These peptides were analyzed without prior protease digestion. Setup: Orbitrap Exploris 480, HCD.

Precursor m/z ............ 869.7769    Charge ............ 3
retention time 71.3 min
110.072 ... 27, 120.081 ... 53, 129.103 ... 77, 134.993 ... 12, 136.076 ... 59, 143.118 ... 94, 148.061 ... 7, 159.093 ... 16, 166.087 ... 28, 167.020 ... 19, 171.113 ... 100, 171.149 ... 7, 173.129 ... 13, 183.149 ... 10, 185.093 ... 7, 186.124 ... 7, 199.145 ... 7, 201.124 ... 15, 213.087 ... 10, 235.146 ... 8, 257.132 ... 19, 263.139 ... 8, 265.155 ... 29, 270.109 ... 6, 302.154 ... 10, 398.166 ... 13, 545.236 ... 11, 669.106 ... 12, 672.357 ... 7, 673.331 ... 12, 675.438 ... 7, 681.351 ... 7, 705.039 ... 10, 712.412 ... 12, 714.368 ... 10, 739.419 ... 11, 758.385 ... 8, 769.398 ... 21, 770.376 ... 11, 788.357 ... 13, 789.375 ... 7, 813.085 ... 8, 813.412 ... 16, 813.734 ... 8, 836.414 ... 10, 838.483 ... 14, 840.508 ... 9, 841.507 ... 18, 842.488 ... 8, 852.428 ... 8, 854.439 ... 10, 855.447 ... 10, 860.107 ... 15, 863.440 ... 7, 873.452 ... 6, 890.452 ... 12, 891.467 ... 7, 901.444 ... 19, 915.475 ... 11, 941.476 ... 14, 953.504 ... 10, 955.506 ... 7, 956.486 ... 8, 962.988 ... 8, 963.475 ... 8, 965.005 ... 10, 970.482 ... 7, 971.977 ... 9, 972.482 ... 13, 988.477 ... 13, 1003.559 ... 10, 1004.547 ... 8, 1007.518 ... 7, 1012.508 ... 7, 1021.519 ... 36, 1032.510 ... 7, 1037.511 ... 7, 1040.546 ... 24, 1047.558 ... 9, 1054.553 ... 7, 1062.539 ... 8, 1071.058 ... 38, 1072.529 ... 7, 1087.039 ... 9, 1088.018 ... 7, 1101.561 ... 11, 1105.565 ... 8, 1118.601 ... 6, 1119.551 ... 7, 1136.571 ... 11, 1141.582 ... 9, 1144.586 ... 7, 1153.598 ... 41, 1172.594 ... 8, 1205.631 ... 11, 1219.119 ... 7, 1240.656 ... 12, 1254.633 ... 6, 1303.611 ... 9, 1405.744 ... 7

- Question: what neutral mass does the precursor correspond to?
  2606.309 Da, from (m/z − 1.00728) × 3.

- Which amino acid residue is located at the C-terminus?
  Phenylalanine (F).

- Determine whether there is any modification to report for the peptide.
  Nope.

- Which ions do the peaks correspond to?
  120.081 [Imm-F]; 136.076 [Imm-Y]; 143.118 [a2]; 166.087 [y1]; 171.113 [b2]; 265.155 [y2]; 270.109 [internal PDG]; 302.154 [b3]; 545.236 [internal PDGQF]; 673.331 [internal PDGQFK]; 712.412 [y6]; 769.398 [y20+++]; 813.085 [y21+++]; 840.508 [y7]; 956.486 [b9-H2O]; 1003.559 [y8]; 1032.510 [b19-NH3++]; 1047.558 [y18++]; 1101.561 [y9-NH3]; 1118.601 [y9]; 1144.586 [y20-H2O++]; 1153.598 [y20++]; 1205.631 [y10]; 1219.119 [y21++]; 1405.744 [y12]

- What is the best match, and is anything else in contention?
  AVMPDGQFKDISLSDYKGKYVVF, probability 99%